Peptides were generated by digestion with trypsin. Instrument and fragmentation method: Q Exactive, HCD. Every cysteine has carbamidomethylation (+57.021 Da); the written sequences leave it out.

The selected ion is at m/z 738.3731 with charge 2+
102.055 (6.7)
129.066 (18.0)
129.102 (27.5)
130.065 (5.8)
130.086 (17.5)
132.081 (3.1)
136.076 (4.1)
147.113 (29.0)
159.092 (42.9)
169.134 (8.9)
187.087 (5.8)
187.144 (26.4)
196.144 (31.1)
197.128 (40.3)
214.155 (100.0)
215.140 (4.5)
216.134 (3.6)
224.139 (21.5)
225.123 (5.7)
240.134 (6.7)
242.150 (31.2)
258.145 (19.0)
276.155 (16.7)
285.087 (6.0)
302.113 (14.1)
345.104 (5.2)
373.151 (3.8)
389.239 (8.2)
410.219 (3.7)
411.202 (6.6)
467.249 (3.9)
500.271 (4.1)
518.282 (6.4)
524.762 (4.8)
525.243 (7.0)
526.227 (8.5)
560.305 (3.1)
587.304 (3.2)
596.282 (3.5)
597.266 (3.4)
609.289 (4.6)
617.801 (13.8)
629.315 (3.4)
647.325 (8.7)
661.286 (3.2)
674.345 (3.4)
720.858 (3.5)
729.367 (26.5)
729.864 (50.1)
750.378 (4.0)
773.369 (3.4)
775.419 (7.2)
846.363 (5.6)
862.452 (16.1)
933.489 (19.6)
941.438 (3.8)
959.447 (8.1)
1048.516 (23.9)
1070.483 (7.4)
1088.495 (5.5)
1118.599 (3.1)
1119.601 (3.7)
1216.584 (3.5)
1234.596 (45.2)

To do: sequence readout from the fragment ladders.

The neutral mass of the precursor (m/z 738.3731, 2+) is 1474.732 Da.

With water plus a proton (19.018) as the starting point, the y ladder from the C-terminus reads:
y1 147.113: +128.095 = K
y2 276.155: +129.042 = E
y3 389.239: +113.084 = L/I
y4 518.282: +129.043 = E
y5 647.325: +129.043 = E
y6 775.419: +128.094 = K
y7 862.452: +87.033 = S
y8 933.489: +71.037 = A
y9 1048.516: +115.027 = D
y10 1234.596: +186.080 = W
Intact peptide (MH+) less the final y ion: 241.14 = a mass that would fit L/I + Q

Partial sequence: [gap 241.14]WDASKEELEK. Each L may be isoleucine.

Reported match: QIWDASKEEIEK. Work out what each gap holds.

241.14: QI, 241.143 by calculation
Total: 1474.730 Da calculated, 1474.732 Da from the precursor.

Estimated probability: 99%
Marked peaks:
imm(E)	102.06
y1-H2O	129.10
y1-NH3	130.09
y1	147.11
imm(W)	159.09
a2	214.16
SK internal	216.13
b2-H2O	224.14
b2-NH3	225.12
b2	242.15
y2-H2O	258.15
y2	276.16
WD internal	302.11
WDA internal	373.15
y3	389.24
b3-H2O	410.22
b3-NH3	411.20
y8++	467.25
y4-H2O	500.27
y4	518.28
y9++	524.76
b4-H2O	525.24
b4-NH3	526.23
b5-H2O	596.28
b5-NH3	597.27
y10-NH3++	609.29
y10++	617.80
y5-H2O	629.32
y5	647.33
y11++	674.35
parent-H2O++	729.37
parent-NH3++	729.86
y6	775.42
y7	862.45
y8	933.49
b8-NH3	941.44
y9	1048.52
b9-NH3	1070.48
y10-H2O	1216.58
y10	1234.60